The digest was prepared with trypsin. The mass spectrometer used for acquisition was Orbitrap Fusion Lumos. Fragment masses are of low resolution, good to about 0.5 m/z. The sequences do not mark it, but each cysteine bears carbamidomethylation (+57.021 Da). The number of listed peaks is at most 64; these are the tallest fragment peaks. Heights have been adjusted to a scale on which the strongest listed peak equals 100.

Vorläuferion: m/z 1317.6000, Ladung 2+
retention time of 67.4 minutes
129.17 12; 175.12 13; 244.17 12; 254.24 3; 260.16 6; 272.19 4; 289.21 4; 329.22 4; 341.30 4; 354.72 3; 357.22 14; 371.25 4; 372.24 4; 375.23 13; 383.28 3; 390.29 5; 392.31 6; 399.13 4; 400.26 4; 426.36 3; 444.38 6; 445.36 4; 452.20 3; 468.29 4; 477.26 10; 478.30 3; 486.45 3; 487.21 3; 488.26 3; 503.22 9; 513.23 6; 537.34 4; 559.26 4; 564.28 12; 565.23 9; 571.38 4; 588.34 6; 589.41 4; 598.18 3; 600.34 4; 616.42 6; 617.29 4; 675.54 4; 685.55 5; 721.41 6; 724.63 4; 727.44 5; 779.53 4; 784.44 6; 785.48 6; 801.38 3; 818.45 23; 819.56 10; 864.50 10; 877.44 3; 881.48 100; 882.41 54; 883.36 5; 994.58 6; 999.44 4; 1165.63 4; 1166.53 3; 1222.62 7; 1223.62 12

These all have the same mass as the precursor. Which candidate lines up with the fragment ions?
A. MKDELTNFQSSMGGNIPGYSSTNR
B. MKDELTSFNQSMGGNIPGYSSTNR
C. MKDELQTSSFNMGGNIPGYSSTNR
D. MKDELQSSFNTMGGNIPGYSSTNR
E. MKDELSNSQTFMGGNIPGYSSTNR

Choice E, MKDELSNSQTFMGGNIPGYSSTNR. Matched b and y ion counts: 15 for A, 15 for B, 15 for C, 15 for D and 17 for E.

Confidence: firm
Assignments: 175.12 -> y1+, 260.16 -> b2+, 272.19 -> y2-NH3+, 289.21 -> y2+, 357.22 -> b3-H2O+, 375.23 -> b3+, 390.29 -> y3+, 477.26 -> y4+, 478.30 -> y4+ iso1, 487.21 -> b4-NH3+, 564.28 -> y5+, 600.34 -> b5-NH3+, 617.29 -> b5+, 727.44 -> y6+, 784.44 -> y7+, 818.45 -> b7+, 819.56 -> b7+ iso1, 864.50 -> y8-NH3+, 877.44 -> a8+, 881.48 -> y8+, 882.41 -> y8+ iso1, 994.58 -> y9+, 1165.63 -> y11+, 1166.53 -> y11+ iso1, 1222.62 -> y12+